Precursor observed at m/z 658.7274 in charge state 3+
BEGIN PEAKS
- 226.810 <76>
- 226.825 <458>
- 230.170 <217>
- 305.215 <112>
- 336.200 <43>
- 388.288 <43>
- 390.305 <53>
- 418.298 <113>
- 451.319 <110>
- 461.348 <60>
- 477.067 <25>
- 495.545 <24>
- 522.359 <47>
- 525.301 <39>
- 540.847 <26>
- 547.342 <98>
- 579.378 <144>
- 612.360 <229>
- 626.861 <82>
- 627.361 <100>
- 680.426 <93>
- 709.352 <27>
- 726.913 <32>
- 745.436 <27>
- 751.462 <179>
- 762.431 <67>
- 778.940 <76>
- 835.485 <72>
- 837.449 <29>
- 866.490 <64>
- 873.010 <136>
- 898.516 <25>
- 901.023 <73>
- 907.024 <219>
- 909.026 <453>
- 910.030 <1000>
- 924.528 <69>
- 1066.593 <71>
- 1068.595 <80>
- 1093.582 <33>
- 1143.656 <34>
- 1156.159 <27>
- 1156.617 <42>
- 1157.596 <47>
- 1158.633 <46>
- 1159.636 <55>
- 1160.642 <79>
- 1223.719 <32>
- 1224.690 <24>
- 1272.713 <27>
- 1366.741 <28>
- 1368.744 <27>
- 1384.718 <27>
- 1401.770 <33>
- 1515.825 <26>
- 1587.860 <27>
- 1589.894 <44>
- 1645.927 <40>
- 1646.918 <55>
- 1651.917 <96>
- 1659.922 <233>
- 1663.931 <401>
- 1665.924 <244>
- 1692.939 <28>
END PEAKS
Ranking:
- (tmtpro)-LEEK(tmtpro)DATGAK(tmtpro) (prob. 0.99)
Modifications: a TMTpro tag on the N-terminus, a TMTpro tag on K4 and a TMTpro tag on K10
Monoisotopic mass: 1973.1615 Da
Precursor error: -0.6 ppm
Backbone bonds with an ion: 8 of 9
Protein: EcxA zinc-binding domain-containing protein (Bd3137, Q6MIL8)
Order not shown by the fragments: E3-K4
Interpreted peaks:
BEGIN PEAKS
- 226.810 <76> [unknown]
- 226.825 <458> [unknown]
- 230.170 <217> [unknown]
- 305.215 <112> [whole tag]
- 336.200 <43> [unknown]
- 388.288 <43> [unknown]
- 390.305 <53> [a1]
- 418.298 <113> [b1]
- 451.319 <110> [y1]
- 461.348 <60> [unknown]
- 477.067 <25> [unknown]
- 495.545 <24> [unknown]
- 522.359 <47> [y2]
- 525.301 <39> [unknown]
- 540.847 <26> [unknown]
- 547.342 <98> [b2]
- 579.378 <144> [y3]
- 612.360 <229> [b5²⁺]
- 626.861 <82> [unknown]
- 627.361 <100> [unknown]
- 680.426 <93> [y4]
- 709.352 <27> [unknown]
- 726.913 <32> [b8²⁺]
- 745.436 <27> [unknown]
- 751.462 <179> [y5]
- 762.431 <67> [b9²⁺]
- 778.940 <76> [y9²⁺]
- 835.485 <72> [unknown]
- 837.449 <29> [unknown]
- 866.490 <64> [y6]
- 873.010 <136> [unknown]
- 898.516 <25> [unknown]
- 901.023 <73> [unknown]
- 907.024 <219> [unknown]
- 909.026 <453> [unknown]
- 910.030 <1000> [unknown]
- 924.528 <69> [unknown]
- 1066.593 <71> [unknown]
- 1068.595 <80> [unknown]
- 1093.582 <33> [unknown]
- 1143.656 <34> [unknown]
- 1156.159 <27> [unknown]
- 1156.617 <42> [unknown]
- 1157.596 <47> [unknown]
- 1158.633 <46> [unknown]
- 1159.636 <55> [unknown]
- 1160.642 <79> [unknown]
- 1223.719 <32> [b5]
- 1224.690 <24> [unknown]
- 1272.713 <27> [unknown]
- 1366.741 <28> [unknown]
- 1368.744 <27> [unknown]
- 1384.718 <27> [unknown]
- 1401.770 <33> [unknown]
- 1515.825 <26> [unknown]
- 1587.860 <27> [unknown]
- 1589.894 <44> [unknown]
- 1645.927 <40> [unknown]
- 1646.918 <55> [unknown]
- 1651.917 <96> [unknown]
- 1659.922 <233> [unknown]
- 1663.931 <401> [unknown]
- 1665.924 <244> [unknown]
- 1692.939 <28> [unknown]
END PEAKS

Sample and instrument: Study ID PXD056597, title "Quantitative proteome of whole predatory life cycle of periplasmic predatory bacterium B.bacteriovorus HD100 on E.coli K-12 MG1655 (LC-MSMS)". The specimen is from Bdellovibrio bacteriovorus HD100. Recorded for this sample: strain: HD100 and K-12 MG1655; material: cell pellet; genotype: wild type; medium: Ca/HEPES buffer. The protease used was trypsin. Measurements were performed with Orbitrap Fusion Lumos as the instrument.